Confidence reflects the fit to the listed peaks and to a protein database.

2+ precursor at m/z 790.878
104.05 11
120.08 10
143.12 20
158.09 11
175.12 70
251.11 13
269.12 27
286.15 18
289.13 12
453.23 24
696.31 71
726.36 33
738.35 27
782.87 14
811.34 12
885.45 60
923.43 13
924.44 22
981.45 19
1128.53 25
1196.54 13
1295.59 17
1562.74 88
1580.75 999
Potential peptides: {"ERVSQGIDNEFMR": 0.99}
Elemental formula: C65H105N21O23S
Organism: Bacillus subtilis
Precursor neutral mass: 1579.741 Da
Peaks accounted for: 175.12 y1 | 453.23 y3 | 696.31 y5 | 811.34 y6 | 981.45 y8 | 1196.54 y10 | 726.36 y12^2 | 286.15 b2 | 885.45 b8 | 1128.53 b10 | 158.09 y1-NH3 | 289.13 y2-NH3 | 269.12 b2-NH3 | 1580.75 precursor | 104.05 imm. M | 120.08 imm. F

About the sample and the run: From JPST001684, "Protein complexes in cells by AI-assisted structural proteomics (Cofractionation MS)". The sample was prepared from Bacillus subtilis subsp. subtilis str. 168. The sample: strain: 168. enzyme=trypsin. The mass spectrometer used for acquisition was Q Exactive.